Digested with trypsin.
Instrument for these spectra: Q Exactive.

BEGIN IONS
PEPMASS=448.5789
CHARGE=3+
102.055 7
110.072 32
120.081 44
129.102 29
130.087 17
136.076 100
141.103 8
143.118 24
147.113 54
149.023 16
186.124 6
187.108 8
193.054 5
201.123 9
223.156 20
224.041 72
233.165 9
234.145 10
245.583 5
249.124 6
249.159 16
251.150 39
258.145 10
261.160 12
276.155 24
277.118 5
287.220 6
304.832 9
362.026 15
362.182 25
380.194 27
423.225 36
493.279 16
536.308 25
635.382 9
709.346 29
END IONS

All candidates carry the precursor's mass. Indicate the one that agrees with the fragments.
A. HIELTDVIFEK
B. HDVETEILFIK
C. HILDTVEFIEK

Pick A, HIELTDVIFEK. Matched fragment ions of the b and y series: 9 for A, 1 for B and 4 for C.

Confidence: very high
Explained peaks:
| m/z | ion |
|---|---|
| 147.113 | y(1) +K |
| 276.155 | y(2) +E |
| 423.225 | y(3) +F |
| 536.308 | y(4) +I |
| 635.382 | y(5) +V |
| 251.150 | b(2) +HI |
| 380.194 | b(3) +E |
| 493.279 | b(4) +L |
| 709.346 | b(6) +TD |
| 129.102 | y(1)-H2O |
| 130.087 | y(1)-NH3 |
| 258.145 | y(2)-H2O |
| 362.182 | b(3)-H2O |
| 223.156 | a(2) |
| 233.165 | int. IF-CO |
| 249.124 | int. FE-CO |
| 261.160 | int. IF |
| 277.118 | int. FE |
| 102.055 | imm. E |
| 110.072 | imm. H |
| 120.081 | imm. F |